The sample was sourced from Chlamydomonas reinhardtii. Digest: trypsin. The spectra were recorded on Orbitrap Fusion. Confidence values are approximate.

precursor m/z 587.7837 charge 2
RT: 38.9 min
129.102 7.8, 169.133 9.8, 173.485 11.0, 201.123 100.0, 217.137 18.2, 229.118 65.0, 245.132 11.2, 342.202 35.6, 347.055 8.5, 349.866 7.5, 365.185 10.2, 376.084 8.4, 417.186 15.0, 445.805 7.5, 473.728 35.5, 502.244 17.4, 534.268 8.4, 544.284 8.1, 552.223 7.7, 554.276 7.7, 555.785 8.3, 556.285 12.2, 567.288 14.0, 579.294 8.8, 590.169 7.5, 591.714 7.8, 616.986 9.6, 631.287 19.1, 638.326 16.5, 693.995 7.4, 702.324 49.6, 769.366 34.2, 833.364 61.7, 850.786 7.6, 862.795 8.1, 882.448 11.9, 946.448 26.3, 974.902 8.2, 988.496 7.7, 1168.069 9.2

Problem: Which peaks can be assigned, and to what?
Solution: 129.102 y1-H2O, 201.123 a2, 217.137 internal IM-CO, 229.118 b2, 245.132 internal IM, 342.202 b3, 365.185 y3, 417.186 y7 2+, 473.728 y8 2+, 502.244 y4, 544.284 b5, 555.785 parent-CH4SO 2+, 567.288 y5-CH4SO, 631.287 y5, 638.326 y6-CH4SO, 702.324 y6, 769.366 y7-CH4SO, 833.364 y7, 882.448 y8-CH4SO, 946.448 y8

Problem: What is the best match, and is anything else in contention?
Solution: DIIMAEHM(+15.99)AK (almost certain, 99%)

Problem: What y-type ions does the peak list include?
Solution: y3, y4, y5, y6, y7 and y8.

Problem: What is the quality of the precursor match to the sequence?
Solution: Calc. m/z 587.7834, error +0.5 ppm.